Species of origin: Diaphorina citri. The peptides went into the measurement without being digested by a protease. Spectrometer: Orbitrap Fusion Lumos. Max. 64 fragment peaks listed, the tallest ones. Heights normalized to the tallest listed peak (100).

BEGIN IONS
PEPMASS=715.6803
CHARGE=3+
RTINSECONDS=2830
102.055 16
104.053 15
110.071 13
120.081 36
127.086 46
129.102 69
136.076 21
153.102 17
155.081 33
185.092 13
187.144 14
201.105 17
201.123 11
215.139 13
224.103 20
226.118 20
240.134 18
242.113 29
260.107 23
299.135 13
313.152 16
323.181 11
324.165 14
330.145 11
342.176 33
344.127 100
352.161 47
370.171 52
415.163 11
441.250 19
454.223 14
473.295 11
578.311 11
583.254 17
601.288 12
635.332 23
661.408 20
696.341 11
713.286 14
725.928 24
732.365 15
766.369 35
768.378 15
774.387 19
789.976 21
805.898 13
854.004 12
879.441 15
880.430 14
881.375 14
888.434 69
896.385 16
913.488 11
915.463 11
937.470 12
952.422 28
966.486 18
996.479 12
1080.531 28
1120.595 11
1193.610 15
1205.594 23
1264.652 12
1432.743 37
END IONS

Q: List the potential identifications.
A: GPSGAPMDPAALNSIMGHKFF (high, 99%)

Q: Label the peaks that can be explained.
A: y_2 at 313.152 | y_3 at 441.250 | y_4 at 578.311 | y_5 at 635.332 | y_6 at 766.369 | y_8 at 966.486 | y_9 at 1080.531 | y_10 at 1193.610 | y_11 at 1264.652 | y_13 at 1432.743 | y_14^2+ at 774.387 | y_16^2+ at 888.434 | b_2 at 155.081 | b_3 at 242.113 | b_4 at 299.135 | b_5 at 370.171 | b_8 at 713.286 | b_10 at 881.375 | b_11 at 952.422 | b_3-H2O at 224.103 | b_5-H2O at 352.161 | a_2 at 127.086 | a_5 at 342.176 | int PS at 185.092 | int SI at 201.123 | int GAP at 226.118 | int PAA at 240.134 | int GHK at 323.181 | int PMD at 344.127 | int APMD at 415.163 | int MGHK at 454.223 | int PMDPAA at 583.254 | immonium M at 104.053 | immonium H at 110.071 | immonium F at 120.081

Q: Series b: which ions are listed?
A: b2, b3, b4, b5, b8, b10 and b11.

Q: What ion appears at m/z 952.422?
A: The ion observed at m/z 952.422 is b_11. It represents the first 11 residues (GPSGAPMDPAA), charge 1+.